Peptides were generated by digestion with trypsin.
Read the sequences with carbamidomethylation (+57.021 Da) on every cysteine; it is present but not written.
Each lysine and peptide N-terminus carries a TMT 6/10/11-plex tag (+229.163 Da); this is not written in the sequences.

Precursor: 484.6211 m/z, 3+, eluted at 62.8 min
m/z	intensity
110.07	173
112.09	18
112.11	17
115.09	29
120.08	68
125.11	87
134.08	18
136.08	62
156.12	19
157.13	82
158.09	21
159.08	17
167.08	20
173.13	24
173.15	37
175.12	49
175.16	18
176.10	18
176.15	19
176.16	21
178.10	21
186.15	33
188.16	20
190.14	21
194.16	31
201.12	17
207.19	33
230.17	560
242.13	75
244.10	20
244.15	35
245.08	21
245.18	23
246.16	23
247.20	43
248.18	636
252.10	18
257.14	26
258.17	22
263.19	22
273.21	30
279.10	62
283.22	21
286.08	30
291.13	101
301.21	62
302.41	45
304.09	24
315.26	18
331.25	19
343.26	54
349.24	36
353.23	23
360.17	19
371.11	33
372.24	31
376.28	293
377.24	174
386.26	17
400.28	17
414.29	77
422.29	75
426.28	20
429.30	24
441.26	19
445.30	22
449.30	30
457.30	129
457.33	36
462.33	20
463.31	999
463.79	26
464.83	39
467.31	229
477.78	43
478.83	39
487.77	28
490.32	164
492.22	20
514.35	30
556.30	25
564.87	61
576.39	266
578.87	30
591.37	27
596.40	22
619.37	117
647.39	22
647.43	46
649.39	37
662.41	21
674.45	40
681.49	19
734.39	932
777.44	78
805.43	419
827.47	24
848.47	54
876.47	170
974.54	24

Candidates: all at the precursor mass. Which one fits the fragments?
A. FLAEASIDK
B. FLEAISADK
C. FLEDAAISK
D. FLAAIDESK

Option C. A count of matched b and y ions gives 4 for A, 4 for B, 10 for C and 4 for D.

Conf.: 99%
Assignments: 120.08 [imm. F], 173.13 [IS-CO internal], 201.12 [IS internal], 230.17 [tag ion], 245.08 [ED internal], 349.24 [a1], 376.28 [y1], 377.24 [b1], 445.30 [y2-H2O], 462.33 [a2], 463.31 [y2], 490.32 [b2], 576.39 [y3], 591.37 [a3], 619.37 [b3], 647.43 [y4], 734.39 [b4], 777.44 [a5], 805.43 [b5], 848.47 [a6], 876.47 [b6]